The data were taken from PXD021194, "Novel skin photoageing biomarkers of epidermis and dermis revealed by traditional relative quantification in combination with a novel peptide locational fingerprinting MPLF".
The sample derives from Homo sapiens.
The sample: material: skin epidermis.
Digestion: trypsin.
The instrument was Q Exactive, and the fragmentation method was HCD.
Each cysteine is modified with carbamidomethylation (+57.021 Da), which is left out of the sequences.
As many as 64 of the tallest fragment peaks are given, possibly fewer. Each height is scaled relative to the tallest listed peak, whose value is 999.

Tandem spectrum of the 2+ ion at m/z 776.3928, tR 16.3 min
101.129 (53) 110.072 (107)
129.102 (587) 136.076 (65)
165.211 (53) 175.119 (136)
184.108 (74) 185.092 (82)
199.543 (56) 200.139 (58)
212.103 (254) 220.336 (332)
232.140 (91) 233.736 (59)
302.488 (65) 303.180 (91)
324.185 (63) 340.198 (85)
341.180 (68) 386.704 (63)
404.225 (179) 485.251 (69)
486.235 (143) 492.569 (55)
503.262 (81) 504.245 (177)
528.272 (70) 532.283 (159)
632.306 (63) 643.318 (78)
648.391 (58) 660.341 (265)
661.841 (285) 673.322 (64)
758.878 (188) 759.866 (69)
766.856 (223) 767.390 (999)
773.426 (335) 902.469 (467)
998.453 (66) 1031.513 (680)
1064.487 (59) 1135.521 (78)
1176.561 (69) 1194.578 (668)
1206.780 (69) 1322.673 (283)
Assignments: 175.119 -> y1 | 232.140 -> y2 | 303.180 -> y3 | 404.225 -> y4 | 532.283 -> y5 | 660.341 -> y6 | 773.426 -> y7 | 902.469 -> y8 | 1031.513 -> y9 | 1194.578 -> y10 | 1322.673 -> y11 | 661.841 -> y11++ | 643.318 -> y6-NH3 | 1176.561 -> y10-H2O | 212.103 -> b2-H2O | 340.198 -> b3-H2O | 341.180 -> b3-NH3 | 503.262 -> b4-H2O | 504.245 -> b4-NH3 | 632.306 -> b5-H2O | 767.390 -> parent-H2O++ | 136.076 -> immonium Y
Best candidate: QTKYEELQQTAGR
Assignment confidence: high, 99%
Modifications: none
Calculated mass: 1550.7689 Da
Mass error: +1.4 ppm
Matched intensity: 66%
Cleavages seen: 11 of 12
Source protein: Keratin, type II cytoskeletal 5 (KRT5, P13647)
Residues: 362-374
Order not shown by the fragments: Q1-T2